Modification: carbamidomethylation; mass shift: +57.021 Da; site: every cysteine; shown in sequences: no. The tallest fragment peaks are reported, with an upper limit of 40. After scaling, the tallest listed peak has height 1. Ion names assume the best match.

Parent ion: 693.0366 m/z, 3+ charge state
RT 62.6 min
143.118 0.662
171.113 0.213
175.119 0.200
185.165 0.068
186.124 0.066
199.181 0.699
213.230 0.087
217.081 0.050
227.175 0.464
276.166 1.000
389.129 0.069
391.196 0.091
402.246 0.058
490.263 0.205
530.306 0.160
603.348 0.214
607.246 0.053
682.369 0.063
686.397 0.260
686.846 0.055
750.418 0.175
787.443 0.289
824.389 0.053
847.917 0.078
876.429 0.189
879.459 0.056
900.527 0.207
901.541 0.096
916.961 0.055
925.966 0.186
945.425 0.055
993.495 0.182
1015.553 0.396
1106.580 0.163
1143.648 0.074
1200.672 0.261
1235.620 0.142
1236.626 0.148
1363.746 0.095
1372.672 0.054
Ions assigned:
175.119	y1 +R
402.246	y3 +NL
530.306	y4 +Q
686.397	y6 +GV
787.443	y7 +T
900.527	y8 +L
1015.553	y9 +D
1143.648	y10 +K
1200.672	y11 +G
682.369	y12^2 +Y
847.917	y15^2 +SED
876.429	y16^2 +G
925.966	y17^2 +V
227.175	b2 +LL
916.961	y17-18^2
199.181	a2
186.124	internal GK
217.081	internal SE
389.129	internal GSED
Top candidate: LLVGSEDYGKDLTGVQNLR
Probability: 0.99
Also possible: none
Mods: none | Precursor error: +1.4 ppm | Intensity explained: 50% | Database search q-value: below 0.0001 | Order not shown by the fragments: S5-D7, G14-V15, N17-L18
Further peaks fit a co-eluting peptide: GLEEGM(+15.99)AHEINEFIVDTR (3+), giving b2 171.113, y2 276.166, y3 391.196, y4 490.263, y5 603.348, y6 750.418, y7 879.459, y8 993.495, y9 1106.580, y10 1235.620

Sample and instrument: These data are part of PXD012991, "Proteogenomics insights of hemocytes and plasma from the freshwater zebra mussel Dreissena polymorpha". Sample: Dreissena polymorpha. The digesting enzyme was trypsin. For these measurements the instrument was Q Exactive.